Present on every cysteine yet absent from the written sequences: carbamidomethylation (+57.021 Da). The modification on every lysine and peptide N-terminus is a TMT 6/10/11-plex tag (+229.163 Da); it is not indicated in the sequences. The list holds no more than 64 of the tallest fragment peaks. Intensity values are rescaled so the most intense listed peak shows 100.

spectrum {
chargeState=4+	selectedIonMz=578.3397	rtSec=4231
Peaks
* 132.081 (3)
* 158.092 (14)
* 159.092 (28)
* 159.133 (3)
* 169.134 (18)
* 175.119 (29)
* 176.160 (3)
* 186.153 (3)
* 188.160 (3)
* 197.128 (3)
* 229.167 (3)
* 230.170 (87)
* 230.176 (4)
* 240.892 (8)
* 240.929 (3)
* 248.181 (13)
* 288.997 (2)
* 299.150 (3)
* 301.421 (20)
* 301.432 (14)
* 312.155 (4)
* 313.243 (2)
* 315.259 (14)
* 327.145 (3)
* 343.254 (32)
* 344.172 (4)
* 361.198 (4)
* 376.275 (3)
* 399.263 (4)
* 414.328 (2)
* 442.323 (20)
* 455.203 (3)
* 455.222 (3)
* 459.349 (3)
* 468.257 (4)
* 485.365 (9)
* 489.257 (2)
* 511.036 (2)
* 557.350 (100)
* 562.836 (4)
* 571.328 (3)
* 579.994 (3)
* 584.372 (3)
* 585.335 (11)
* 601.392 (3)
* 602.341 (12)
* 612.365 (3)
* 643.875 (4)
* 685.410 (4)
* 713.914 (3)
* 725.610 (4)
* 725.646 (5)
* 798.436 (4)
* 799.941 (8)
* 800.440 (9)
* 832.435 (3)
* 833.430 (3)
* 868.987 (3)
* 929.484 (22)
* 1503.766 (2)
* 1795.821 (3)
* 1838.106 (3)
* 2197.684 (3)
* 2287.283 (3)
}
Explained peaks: 175.119 y1; 361.198 y2; 489.257 y3; 602.341 y4; 832.435 y6; 929.484 y7; 643.875 y8^2; 585.335 y12^3; 343.254 b1; 442.323 b2; 557.350 b3; 158.092 y1-NH3; 344.172 y2-NH3; 868.987 y12-NH3^2; 315.259 a1; 414.328 a2; 169.134 PV-CO internal; 197.128 PV internal; 312.155 VDP internal; 468.257 PVDR internal; 685.410 KPTE internal; 159.092 immonium W; 230.170 intact tag
What it could be:
#1 LVDPVDRKPTEIQWR - very high
Chemical formula: C99[13C]8H174N26[15N]2O28
Theoretical neutral mass: 2309.3261 Da
Intensity explained: 70%
Bond coverage: 10 of 14
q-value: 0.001
Protein: Large ribosomal subunit protein uL24m (Mrpl24, Q9CQ06)
Stretches of unproven order: P4-R7, T10-E11

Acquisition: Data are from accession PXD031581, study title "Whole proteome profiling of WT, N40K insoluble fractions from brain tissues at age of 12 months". The origin of the sample is Mus musculus. The sample was digested using trypsin. Instrument: Q Exactive HF; fragmentation: HCD.